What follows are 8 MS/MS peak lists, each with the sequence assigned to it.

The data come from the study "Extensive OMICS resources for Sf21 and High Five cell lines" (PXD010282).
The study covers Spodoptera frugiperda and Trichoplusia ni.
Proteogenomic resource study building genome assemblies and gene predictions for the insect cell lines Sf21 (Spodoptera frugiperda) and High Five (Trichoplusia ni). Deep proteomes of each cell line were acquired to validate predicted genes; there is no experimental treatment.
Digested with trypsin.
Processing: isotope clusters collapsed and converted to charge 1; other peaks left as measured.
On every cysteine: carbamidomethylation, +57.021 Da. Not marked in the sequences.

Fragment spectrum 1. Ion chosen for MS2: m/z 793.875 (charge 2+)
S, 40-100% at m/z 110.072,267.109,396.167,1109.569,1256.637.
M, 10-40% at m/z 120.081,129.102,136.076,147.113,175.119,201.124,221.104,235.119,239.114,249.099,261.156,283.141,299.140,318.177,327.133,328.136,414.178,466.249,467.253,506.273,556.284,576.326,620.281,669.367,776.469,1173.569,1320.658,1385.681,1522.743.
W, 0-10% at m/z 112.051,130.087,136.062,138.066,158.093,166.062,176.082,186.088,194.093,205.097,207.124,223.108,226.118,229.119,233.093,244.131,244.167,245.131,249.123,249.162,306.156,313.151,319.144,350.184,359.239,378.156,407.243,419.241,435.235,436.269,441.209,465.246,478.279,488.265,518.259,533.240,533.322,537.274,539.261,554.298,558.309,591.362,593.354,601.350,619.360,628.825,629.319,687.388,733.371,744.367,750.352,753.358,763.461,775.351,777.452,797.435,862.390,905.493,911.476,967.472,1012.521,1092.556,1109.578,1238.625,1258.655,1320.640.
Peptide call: HEFPTNQLPSNM(ox)R
Estimated probability: 90%
Also possible: none
Theoretical neutral mass: 1585.7307 Da | Share of listed intensity explained: 52%
Labelled peaks:
110.072  immonium H
120.081  immonium F
158.093  y1-NH3
175.119  y1
239.114  a2
249.099  b2-H2O
267.109  b2
313.151  internal PTN
396.167  b3-H2O
414.178  b3
441.209  internal PTNQ
554.298  internal PTNQL
556.284  y5-CH4SO
620.281  y5
669.367  y6-CH4SO
733.371  y6
911.476  y8-CH4SO
967.472  b8
1012.521  y9-CH4SO
1109.569  y10-CH4SO
1173.569  y10
1256.637  y11-CH4SO
1320.640  y11
1385.681  y12-CH4SO

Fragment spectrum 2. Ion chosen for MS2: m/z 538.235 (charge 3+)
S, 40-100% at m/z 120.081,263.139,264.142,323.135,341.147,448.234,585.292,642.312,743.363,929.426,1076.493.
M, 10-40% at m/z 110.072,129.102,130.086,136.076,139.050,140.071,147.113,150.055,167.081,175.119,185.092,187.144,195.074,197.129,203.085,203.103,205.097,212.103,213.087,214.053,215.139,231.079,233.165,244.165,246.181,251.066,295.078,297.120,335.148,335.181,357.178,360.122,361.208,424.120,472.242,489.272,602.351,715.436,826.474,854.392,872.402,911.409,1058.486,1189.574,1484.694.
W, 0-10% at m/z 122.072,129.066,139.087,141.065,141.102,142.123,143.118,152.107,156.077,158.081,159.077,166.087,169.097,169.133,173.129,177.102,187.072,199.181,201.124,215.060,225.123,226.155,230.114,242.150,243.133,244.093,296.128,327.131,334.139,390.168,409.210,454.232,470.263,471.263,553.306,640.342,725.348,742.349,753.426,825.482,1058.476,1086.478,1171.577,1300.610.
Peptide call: M(ox)M(ox)EIFGETGHLCR
Estimated probability: 99%
Also possible: none
Theoretical neutral mass: 1611.6844 Da | Share of listed intensity explained: 40%
Labelled peaks:
110.072  immonium H
120.081  immonium F
175.119  y1
231.079  b2-CH4SO
295.078  b2
334.139  internal FGE
335.148  y2
360.122  b3-CH4SO
390.168  internal M(ox)EI
424.120  b3
448.234  y3
585.292  y4
642.312  y5
725.348  y6-H2O
743.363  y6
854.392  y7-H2O
872.402  y7
911.409  y8-H2O
929.426  y8
1058.486  y9-H2O
1076.493  y9
1171.577  y10-H2O
1189.574  y10
1300.610  y11-H2O

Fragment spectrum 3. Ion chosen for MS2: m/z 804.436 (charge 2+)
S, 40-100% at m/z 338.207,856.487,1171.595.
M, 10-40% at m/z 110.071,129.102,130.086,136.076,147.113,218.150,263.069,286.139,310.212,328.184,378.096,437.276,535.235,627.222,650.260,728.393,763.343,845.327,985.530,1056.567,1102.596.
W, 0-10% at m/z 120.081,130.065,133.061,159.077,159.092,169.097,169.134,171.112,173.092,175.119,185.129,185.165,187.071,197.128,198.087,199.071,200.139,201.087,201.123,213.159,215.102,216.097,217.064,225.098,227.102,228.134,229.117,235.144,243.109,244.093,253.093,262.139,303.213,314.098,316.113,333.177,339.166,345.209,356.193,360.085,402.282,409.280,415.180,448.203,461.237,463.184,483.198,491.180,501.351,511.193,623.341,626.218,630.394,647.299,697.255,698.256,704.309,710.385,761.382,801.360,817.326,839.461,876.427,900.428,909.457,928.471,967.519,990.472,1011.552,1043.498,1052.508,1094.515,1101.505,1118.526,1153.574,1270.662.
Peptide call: (pyro)-QIIVDAEPEEVVRK
Estimated probability: 99%
Also possible: none
Theoretical neutral mass: 1606.8566 Da | Share of listed intensity explained: 46%
Labelled peaks:
129.102  y1-H2O
130.086  y1-NH3
147.113  y1
197.128  a2
286.139  internal VDA
303.213  y2
310.212  a3
316.113  internal DAE
328.184  internal IVD
338.207  b3
402.282  y3
409.280  a4
415.180  internal VDAE
437.276  b4
501.351  y4
623.341  b6
630.394  y5
710.385  internal PEEVVR
839.461  y7-NH3
856.487  y7
967.519  y8-H2O
985.530  y8
1056.567  y9
1153.574  y10-H2O
1171.595  y10
1270.662  y11

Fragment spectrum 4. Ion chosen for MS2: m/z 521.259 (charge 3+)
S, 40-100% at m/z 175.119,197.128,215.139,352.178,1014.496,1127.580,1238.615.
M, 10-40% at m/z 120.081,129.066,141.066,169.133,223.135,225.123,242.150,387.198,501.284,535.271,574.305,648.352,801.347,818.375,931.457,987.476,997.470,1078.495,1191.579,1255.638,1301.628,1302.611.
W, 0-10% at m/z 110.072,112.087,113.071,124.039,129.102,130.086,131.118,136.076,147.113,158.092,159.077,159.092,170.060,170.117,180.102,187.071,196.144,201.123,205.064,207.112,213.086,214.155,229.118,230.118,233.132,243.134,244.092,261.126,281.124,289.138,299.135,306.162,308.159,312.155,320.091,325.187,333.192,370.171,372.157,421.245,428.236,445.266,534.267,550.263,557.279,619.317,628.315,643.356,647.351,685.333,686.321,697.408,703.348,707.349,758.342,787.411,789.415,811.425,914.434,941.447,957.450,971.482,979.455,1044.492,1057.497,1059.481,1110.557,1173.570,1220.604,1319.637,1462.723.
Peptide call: ELQLM(ox)IDEENRR
Estimated probability: 99%
Also possible: none
Theoretical neutral mass: 1560.7566 Da | Share of listed intensity explained: 52%
Labelled peaks:
112.087  immonium R-NH3
158.092  y1-NH3
175.119  y1
215.139  a2
223.135  y3++
225.123  b2-H2O
243.134  b2
352.178  y5++
428.236  y3-NH3
445.266  y3
557.279  y4-NH3
574.305  y4
685.333  y5-H2O
686.321  y5-NH3
703.348  y5
801.347  y6-NH3
818.375  y6
914.434  y7-NH3
931.457  y7
1014.496  y8-CH4SO
1078.495  y8
1127.580  y9-CH4SO
1173.570  y9-H2O
1191.579  y9
1255.638  y10-CH4SO
1301.628  y10-H2O
1302.611  y10-NH3
1319.637  y10

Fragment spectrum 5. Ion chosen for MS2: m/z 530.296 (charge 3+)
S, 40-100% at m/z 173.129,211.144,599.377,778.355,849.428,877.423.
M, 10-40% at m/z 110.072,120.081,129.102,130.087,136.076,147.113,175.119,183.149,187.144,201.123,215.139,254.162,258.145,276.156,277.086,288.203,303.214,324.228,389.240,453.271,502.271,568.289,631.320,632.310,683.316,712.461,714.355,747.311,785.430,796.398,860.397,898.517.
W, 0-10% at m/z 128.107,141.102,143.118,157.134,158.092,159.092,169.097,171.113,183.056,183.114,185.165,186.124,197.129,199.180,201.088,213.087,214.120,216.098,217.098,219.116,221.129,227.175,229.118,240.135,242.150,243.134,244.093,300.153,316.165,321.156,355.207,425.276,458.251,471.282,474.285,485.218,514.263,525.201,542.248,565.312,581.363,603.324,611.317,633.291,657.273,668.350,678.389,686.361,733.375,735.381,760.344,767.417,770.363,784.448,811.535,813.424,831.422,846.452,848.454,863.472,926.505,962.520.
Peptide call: RPTFEM(ox)VIPILEK
Estimated probability: 99%
Also possible: none
Theoretical neutral mass: 1587.8695 Da | Share of listed intensity explained: 46%
Labelled peaks:
120.081  immonium F
129.102  y1-H2O
130.087  y1-NH3
147.113  y1
254.162  b2
258.145  y2-H2O
276.156  y2
316.165  b5++
324.228  internal IPI
355.207  b3
389.240  y3
453.271  internal PILE
525.201  internal TFEM(ox)
581.363  y5-H2O
599.377  y5
603.324  a5
631.320  b5
712.461  y6
714.355  b6-CH4SO
760.344  b6-H2O
778.355  b6
811.535  y7
813.424  b7-CH4SO
849.428  a7
860.397  b7-NH3
877.423  b7
926.505  b8-CH4SO

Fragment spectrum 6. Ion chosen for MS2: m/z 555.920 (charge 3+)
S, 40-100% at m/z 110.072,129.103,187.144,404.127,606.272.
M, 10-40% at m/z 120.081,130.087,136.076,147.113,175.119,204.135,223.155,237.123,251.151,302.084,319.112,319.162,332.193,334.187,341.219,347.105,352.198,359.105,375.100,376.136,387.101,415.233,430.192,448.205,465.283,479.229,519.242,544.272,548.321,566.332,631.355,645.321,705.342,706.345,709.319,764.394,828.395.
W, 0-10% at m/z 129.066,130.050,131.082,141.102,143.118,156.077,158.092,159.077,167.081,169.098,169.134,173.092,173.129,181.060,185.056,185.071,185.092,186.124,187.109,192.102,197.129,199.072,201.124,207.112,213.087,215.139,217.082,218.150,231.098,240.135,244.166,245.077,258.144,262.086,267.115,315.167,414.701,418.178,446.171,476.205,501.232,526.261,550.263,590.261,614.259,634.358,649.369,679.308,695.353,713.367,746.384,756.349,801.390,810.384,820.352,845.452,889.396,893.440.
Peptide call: TLHLTM(ox)DETEM(ox)NAK
Estimated probability: 99%
Also possible: none
Theoretical neutral mass: 1664.7386 Da | Share of listed intensity explained: 39%
Labelled peaks:
110.072  immonium H
129.103  y1-H2O
130.087  y1-NH3
147.113  y1
187.144  a2
197.129  b2-H2O
201.124  y2-NH3
215.139  b2
218.150  y2
315.167  y3-NH3
332.193  y3
334.187  b3-H2O
352.198  b3
414.701  b7++
415.233  y4-CH4SO
465.283  b4
479.229  y4
544.272  y5-CH4SO
548.321  b5-H2O
566.332  b5
590.261  y5-H2O
645.321  y6-CH4SO
649.369  b6-CH4SO
695.353  b6-H2O
709.319  y6
713.367  b6
764.394  b7-CH4SO
810.384  b7-H2O
820.352  y7-H2O
828.395  b7
889.396  y8-CH4SO
893.440  b8-CH4SO

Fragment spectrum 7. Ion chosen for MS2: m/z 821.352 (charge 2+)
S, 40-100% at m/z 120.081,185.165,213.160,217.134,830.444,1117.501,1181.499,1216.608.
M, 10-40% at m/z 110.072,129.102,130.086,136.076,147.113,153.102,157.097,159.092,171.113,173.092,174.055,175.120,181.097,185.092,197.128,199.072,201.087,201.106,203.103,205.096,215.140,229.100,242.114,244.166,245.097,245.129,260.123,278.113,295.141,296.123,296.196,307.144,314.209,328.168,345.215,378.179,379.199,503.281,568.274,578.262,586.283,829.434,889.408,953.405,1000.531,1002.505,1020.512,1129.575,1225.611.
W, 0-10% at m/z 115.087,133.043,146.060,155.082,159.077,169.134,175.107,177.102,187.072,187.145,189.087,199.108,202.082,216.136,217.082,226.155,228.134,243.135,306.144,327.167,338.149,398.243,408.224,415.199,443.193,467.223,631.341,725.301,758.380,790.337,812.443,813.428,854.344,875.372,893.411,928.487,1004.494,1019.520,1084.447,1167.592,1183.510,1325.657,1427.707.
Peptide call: ESPFPMVEM(ox)AEACK
Estimated probability: 99%
Also possible: none
Theoretical neutral mass: 1640.6885 Da | Share of listed intensity explained: 27%
Labelled peaks:
120.081  immonium F
129.102  y1-H2O
130.086  y1-NH3
133.043  immonium C(cam)
147.113  y1
189.087  a2
199.072  b2-H2O
217.082  b2
296.123  b3-H2O
307.144  y2
378.179  y3
443.193  b4-H2O
578.262  y5
725.301  y6
790.337  y7-CH4SO
854.344  y7
889.408  y8-CH4SO
953.405  y8
1084.447  y9
1117.501  y10-CH4SO
1181.499  y10

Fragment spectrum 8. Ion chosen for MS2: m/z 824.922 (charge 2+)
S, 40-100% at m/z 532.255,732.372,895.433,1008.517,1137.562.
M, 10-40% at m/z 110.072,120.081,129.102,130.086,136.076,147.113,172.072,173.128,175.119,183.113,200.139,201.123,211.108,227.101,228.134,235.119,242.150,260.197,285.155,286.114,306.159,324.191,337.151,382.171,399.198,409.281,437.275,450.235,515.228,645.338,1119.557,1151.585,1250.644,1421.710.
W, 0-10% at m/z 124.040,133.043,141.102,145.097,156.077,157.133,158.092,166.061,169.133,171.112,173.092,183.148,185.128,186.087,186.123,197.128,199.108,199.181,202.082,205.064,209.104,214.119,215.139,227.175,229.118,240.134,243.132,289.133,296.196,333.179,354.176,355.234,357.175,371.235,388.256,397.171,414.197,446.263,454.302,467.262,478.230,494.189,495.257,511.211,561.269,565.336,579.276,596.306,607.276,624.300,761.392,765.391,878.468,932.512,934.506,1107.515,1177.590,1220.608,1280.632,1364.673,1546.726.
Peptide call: LNGNLEIYSLPEMR
Estimated probability: 99%
Also possible: none
Theoretical neutral mass: 1647.8290 Da | Share of listed intensity explained: 58%
Labelled peaks:
136.076  immonium Y
158.092  y1-NH3
172.072  internal NG
173.128  internal SL-CO
175.119  y1
183.113  internal SL-H2O
199.108  internal PE-CO
200.139  a2
201.123  internal SL
211.108  b2-NH3
215.139  internal LE-CO
227.101  internal PE
228.134  b2
243.132  internal LE
285.155  b3
286.114  internal NGN
289.133  y2-NH3
306.159  y2
357.175  internal NLE
382.171  b4-NH3
399.198  b4
414.197  internal GNLE
495.257  b5-NH3
515.228  y4-NH3
532.255  y4
624.300  b6-NH3
645.338  y5
732.372  y6
895.433  y7
1008.517  y8
1119.557  y9-H2O
1137.562  y9
1250.644  y10
1421.710  y12